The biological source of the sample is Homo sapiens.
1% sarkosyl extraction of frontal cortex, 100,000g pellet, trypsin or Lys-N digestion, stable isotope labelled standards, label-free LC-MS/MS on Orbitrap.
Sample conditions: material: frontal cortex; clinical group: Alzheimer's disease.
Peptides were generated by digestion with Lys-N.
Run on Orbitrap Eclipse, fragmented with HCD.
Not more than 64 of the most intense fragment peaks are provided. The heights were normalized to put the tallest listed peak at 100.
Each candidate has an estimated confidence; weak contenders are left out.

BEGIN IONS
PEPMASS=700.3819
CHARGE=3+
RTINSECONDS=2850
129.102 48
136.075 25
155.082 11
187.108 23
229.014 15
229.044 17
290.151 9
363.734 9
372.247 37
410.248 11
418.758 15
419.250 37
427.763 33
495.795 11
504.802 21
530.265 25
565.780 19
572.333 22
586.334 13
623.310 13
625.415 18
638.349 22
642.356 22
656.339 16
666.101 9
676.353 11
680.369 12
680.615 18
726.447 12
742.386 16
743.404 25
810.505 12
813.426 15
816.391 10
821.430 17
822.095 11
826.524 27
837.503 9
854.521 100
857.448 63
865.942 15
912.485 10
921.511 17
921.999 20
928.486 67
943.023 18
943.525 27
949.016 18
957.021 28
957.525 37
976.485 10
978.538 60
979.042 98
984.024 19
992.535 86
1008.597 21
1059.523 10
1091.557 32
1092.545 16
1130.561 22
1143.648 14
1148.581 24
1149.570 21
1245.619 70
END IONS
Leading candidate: KVRIQTQPGYANTLRDAAP (0.99)
Mods: none; Monoisotopic mass: 2098.1283 Da; Matched intensity: 57%; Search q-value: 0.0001; Protein match: Solute carrier family 25 member 3 (SLC25A3, Q00325); Precursor neutral mass: 2098.124 Da; Stretches of unproven order: K1-Q5, L14-D16
Fragment matches: immonium Y (136.075); int PG (155.082); y(2) (187.108); b(6)++ (363.734); b(7)-H2O++ (418.758); b(7)-NH3++ (419.250); b(7)++ (427.763); b(9)-H2O++ (495.795); b(9)++ (504.802); y(11)-H2O++ (565.780); b(10)++ (586.334); y(12)++ (623.310); b(5) (625.415); y(6) (642.356); y(7) (743.404); a(7) (826.524); b(7)-NH3 (837.503); b(7) (854.521); y(8) (857.448); b(16)++ (921.511); y(9) (928.486); b(17)++ (957.021); b(17)++ M+1 (957.525); b(18)-NH3++ (984.024); b(18)++ (992.535); b(9) (1008.597); y(10) (1091.557); y(11)-H2O (1130.561); y(11) (1148.581); y(12) (1245.619)